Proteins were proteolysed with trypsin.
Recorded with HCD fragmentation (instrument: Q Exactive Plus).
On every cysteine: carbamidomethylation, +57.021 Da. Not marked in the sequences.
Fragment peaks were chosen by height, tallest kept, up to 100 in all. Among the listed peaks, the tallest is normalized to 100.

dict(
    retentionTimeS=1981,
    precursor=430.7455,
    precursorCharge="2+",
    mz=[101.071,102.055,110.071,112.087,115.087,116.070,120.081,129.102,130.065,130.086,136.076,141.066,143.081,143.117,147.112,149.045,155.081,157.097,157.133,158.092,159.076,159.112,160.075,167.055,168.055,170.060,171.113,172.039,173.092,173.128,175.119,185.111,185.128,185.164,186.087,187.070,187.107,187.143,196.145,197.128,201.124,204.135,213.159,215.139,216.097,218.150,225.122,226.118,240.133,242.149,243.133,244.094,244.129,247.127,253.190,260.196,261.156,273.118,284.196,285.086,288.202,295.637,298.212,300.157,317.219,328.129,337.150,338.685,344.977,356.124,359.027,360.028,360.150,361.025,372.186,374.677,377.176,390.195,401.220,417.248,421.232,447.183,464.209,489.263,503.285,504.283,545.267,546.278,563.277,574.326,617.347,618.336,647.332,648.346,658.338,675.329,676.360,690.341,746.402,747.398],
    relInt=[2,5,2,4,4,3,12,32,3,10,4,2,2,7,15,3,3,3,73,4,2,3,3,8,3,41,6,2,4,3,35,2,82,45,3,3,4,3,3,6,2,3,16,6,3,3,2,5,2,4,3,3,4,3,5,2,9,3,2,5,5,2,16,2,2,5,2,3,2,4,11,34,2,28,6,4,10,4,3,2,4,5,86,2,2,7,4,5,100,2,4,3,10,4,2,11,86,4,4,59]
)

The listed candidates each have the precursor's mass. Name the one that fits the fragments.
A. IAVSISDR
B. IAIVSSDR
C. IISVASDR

Option B. Matched b and y fragment ions: 7 for A, 9 for B and 3 for C.

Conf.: very strong, 99%
Marked peaks: immonium R-NH3 = 112.087 | a2 = 157.133 | y1-NH3 = 158.092 | int. VS-CO = 159.112 | y1 = 175.119 | b2 = 185.128 | int. IV-CO = 185.164 | int. VS = 187.107 | int. IV = 213.159 | y2-NH3 = 273.118 | int. AIV = 284.196 | b3 = 298.212 | y6++ = 338.685 | y3-NH3 = 360.150 | y3 = 377.176 | y4-NH3 = 447.183 | y4 = 464.209 | y5-H2O = 545.267 | y5 = 563.277 | y6 = 676.360 | y7 = 747.398